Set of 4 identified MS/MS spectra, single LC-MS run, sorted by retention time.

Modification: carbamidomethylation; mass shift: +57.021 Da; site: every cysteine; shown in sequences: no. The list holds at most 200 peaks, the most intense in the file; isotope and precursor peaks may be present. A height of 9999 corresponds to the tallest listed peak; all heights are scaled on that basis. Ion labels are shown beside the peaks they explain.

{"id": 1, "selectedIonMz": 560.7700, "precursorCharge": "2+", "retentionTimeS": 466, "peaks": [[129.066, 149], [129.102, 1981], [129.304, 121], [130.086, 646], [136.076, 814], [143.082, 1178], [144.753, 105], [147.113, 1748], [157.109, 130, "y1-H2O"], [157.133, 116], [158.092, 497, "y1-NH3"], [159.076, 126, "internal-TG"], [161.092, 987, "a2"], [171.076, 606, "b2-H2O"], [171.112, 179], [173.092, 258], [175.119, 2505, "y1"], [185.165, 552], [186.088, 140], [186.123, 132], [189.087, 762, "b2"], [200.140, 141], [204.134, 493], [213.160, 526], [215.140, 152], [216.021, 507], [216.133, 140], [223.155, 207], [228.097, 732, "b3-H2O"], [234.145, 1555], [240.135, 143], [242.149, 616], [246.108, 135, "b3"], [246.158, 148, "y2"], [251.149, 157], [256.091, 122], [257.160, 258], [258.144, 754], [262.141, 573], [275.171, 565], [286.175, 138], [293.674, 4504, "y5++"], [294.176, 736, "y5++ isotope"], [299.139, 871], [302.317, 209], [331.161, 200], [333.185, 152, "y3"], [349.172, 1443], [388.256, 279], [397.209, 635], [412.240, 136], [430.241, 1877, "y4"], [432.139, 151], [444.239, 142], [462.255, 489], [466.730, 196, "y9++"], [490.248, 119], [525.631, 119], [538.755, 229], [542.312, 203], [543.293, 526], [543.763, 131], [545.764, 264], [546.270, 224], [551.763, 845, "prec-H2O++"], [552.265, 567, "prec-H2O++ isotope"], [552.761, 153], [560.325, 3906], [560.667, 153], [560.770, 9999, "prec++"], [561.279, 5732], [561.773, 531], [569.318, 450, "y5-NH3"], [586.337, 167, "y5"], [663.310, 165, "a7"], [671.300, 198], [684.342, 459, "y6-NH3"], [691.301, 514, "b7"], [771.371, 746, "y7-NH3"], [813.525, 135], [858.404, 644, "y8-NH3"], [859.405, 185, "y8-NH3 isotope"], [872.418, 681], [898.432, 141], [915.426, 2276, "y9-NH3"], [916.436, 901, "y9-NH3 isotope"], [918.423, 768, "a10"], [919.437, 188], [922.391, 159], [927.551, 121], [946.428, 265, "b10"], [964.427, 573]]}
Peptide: STGSSDRPSAR
Certainty: 99%

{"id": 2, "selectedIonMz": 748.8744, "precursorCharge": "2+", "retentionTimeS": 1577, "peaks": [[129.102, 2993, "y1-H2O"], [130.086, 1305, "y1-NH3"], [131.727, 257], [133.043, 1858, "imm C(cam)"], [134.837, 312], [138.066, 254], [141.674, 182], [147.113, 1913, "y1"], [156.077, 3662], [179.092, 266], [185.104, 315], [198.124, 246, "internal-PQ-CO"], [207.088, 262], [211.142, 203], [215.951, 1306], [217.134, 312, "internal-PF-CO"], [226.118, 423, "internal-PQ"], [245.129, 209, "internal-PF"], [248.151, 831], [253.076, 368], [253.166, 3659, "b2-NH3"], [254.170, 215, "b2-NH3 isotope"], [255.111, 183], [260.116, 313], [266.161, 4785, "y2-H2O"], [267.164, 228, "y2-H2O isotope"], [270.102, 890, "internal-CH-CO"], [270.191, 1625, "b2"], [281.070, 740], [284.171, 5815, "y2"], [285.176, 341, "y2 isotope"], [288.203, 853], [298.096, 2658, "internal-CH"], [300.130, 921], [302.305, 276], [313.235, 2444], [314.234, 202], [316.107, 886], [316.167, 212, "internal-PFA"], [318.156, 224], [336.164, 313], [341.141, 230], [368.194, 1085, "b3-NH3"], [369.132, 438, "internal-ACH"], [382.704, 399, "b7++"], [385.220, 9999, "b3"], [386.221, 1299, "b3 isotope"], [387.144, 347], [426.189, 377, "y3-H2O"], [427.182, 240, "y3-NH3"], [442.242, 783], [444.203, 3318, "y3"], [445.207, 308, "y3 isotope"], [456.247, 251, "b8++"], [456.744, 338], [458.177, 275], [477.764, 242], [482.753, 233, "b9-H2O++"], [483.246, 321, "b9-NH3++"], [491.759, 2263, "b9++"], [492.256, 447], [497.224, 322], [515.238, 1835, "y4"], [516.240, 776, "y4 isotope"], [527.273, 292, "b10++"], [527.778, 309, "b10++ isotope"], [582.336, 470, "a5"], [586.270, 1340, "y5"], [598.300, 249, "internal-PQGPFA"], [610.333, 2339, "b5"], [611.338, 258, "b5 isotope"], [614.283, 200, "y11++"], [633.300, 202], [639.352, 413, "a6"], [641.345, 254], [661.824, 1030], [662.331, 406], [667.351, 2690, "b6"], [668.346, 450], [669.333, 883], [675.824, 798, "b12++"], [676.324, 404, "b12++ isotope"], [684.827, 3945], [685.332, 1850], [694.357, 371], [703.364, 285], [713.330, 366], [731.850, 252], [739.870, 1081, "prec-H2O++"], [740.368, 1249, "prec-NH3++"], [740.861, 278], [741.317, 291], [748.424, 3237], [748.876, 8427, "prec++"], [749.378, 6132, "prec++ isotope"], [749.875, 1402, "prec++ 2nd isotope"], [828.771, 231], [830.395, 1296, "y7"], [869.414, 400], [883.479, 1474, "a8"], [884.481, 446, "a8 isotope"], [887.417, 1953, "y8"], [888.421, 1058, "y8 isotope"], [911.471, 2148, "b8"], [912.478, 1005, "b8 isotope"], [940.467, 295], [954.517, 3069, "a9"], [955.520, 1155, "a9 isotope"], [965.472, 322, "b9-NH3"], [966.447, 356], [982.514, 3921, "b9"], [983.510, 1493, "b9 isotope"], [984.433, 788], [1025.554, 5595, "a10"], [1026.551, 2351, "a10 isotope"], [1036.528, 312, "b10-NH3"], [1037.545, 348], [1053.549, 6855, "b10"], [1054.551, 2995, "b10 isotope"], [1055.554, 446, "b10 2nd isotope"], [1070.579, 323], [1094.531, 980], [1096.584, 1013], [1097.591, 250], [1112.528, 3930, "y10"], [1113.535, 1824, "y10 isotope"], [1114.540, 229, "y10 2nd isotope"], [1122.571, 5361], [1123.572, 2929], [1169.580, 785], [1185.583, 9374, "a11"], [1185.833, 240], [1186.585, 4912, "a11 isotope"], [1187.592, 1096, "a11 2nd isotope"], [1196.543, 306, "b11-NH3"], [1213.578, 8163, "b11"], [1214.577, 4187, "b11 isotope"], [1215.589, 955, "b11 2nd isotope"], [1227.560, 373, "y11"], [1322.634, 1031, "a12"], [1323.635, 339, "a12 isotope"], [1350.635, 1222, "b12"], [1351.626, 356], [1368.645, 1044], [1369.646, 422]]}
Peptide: IRDPQGPFAACHK
Certainty: 99%

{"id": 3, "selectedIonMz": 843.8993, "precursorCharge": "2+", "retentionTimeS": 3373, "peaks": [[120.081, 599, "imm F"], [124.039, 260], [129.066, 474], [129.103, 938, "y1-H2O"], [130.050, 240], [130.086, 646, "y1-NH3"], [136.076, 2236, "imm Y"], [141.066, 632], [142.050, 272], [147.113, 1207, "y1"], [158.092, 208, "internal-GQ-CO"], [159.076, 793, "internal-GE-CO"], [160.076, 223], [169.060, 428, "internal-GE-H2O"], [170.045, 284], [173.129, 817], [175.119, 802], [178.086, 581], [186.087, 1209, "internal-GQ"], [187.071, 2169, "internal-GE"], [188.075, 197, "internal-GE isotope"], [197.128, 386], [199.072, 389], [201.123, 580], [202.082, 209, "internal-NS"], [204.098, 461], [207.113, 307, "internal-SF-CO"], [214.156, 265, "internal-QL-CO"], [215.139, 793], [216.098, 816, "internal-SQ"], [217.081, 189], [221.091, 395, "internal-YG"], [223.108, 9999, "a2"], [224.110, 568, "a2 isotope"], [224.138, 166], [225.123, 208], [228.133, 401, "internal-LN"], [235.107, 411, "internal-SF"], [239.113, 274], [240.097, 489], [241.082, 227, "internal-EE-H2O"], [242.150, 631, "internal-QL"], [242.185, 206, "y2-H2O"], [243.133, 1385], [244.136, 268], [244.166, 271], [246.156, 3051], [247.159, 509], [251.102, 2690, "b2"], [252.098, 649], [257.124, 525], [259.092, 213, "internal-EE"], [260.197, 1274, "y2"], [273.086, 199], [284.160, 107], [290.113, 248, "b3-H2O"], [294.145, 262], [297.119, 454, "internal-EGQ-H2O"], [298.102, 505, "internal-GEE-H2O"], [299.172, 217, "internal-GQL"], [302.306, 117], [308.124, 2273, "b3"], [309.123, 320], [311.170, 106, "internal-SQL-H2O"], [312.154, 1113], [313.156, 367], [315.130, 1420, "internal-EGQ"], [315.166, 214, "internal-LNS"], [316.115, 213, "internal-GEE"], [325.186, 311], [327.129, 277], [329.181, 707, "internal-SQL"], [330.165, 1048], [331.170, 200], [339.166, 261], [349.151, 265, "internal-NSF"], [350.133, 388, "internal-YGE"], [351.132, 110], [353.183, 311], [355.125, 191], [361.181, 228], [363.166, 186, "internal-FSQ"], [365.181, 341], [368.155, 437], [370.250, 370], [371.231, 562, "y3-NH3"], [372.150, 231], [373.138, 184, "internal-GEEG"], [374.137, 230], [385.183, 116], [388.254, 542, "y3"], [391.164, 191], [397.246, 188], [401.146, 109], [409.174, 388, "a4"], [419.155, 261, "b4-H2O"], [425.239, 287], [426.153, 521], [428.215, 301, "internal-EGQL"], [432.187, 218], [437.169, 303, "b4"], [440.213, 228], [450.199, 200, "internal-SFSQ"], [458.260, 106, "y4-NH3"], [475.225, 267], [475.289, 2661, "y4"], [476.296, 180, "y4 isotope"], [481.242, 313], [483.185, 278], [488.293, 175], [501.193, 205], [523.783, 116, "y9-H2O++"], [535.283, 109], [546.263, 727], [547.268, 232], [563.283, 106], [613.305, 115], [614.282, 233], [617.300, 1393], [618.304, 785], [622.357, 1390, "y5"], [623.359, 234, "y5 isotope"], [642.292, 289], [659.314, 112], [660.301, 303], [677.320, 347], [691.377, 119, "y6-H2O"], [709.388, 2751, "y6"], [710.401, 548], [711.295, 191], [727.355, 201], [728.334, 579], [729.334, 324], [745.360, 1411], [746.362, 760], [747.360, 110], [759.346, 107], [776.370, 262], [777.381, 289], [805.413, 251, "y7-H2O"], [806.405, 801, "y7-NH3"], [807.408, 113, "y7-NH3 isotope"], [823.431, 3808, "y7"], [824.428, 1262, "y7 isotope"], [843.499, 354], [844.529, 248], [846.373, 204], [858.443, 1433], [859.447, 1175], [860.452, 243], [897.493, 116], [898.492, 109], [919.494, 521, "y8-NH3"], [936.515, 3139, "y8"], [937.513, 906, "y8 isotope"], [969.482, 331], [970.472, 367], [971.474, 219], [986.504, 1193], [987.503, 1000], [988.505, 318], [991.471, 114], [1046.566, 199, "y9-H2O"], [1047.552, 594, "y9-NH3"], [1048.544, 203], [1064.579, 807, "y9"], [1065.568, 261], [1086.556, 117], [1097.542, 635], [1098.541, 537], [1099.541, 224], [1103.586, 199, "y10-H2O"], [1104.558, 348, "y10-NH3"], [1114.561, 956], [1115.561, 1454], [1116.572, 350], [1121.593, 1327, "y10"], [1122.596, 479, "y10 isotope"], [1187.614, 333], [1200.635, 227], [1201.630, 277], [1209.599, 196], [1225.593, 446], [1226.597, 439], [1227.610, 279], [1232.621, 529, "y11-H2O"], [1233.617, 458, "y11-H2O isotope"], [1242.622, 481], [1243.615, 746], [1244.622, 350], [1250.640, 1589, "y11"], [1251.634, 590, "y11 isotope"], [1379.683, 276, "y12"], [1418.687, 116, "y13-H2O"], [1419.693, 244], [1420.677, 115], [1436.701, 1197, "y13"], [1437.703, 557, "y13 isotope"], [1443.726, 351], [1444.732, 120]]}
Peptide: SYGEEGQLNSFSQLK
Certainty: 99%
Probably co-isolated: LESLQQQLQAANDAR (2+, m/z 842.93): y1 = 175.12 | b2 = 243.13 | y2 = 246.16 | b3 = 330.17 | y3 = 361.18 | y4 = 475.23 | y5 = 546.26 | y6 = 617.30 | y7 = 745.36 | y8 = 858.44 | y9 = 986.50 | y10 = 1114.56 | y11 = 1242.62

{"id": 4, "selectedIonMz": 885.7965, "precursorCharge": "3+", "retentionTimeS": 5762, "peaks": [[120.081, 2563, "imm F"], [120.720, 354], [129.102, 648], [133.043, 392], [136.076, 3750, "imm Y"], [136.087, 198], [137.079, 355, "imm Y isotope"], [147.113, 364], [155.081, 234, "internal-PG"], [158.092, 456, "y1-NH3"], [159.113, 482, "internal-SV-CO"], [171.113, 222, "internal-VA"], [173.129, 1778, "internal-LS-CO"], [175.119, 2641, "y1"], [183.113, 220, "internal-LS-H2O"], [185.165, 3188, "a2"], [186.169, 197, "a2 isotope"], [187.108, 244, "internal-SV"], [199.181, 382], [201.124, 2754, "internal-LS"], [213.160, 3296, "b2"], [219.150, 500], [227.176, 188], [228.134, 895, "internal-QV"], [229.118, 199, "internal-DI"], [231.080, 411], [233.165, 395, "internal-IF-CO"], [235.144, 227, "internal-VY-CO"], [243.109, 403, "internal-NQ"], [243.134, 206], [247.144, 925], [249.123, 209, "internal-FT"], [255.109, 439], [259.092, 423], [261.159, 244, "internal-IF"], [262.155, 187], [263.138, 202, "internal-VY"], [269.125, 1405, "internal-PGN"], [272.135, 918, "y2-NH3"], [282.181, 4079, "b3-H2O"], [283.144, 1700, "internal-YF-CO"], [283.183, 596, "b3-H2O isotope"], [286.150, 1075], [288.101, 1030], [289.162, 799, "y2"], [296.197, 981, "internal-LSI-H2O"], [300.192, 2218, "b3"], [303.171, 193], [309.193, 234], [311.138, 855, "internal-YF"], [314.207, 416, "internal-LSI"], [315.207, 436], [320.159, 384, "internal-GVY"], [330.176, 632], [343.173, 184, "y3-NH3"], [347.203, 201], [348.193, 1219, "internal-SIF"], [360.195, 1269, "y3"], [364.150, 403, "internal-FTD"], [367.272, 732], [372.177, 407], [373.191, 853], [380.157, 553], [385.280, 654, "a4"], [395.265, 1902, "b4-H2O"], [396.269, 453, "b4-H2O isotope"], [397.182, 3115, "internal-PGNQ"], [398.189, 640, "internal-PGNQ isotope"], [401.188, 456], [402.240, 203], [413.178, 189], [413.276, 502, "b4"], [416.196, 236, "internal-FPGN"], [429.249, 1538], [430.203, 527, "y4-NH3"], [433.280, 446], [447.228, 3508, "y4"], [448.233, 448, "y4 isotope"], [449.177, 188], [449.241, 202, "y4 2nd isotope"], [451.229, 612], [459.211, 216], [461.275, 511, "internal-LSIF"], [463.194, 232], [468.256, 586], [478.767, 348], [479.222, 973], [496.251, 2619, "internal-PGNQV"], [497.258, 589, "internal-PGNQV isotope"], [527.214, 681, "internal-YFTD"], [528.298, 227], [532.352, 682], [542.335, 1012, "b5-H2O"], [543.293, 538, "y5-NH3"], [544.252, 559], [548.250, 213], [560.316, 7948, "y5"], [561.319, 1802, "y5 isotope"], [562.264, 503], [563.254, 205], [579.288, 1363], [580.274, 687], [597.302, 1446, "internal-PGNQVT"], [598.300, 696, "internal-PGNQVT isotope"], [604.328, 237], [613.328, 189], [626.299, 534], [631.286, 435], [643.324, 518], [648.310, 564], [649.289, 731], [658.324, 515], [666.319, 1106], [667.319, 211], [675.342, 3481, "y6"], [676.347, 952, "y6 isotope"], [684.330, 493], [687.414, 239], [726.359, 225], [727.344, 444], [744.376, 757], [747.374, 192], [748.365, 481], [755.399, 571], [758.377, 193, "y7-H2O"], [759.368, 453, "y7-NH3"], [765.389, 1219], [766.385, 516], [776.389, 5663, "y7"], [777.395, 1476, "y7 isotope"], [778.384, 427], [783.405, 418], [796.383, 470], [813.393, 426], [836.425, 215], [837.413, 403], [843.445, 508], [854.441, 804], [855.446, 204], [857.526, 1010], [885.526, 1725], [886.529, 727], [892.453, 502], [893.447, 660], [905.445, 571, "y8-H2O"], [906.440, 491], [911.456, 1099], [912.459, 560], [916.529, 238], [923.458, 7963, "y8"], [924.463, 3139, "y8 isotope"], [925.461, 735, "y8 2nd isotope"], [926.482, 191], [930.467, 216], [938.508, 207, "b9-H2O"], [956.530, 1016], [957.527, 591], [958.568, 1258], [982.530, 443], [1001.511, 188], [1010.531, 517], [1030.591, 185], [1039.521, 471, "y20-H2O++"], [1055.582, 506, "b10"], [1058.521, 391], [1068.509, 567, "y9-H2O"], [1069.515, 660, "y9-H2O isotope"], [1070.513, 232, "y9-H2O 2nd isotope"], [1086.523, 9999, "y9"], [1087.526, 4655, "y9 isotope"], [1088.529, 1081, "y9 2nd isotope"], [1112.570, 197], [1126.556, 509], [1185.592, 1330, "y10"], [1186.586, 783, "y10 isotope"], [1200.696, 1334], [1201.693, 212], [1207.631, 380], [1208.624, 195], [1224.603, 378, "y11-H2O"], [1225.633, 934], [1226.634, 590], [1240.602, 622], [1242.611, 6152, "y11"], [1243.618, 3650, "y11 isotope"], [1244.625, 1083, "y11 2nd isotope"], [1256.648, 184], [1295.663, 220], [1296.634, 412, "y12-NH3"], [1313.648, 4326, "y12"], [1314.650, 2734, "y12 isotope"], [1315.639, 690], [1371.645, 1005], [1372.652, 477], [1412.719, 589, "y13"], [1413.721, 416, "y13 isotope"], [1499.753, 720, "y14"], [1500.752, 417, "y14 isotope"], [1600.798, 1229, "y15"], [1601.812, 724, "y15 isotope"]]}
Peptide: VLSIFPGNQVTSVAGVYFTDISANR
Certainty: 99%

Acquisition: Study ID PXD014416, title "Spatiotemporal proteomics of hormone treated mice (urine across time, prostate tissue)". This one is from Mus musculus. Enzymatic digestion was performed using trypsin. Peptides were fragmented with HCD and the spectra were recorded on Q Exactive.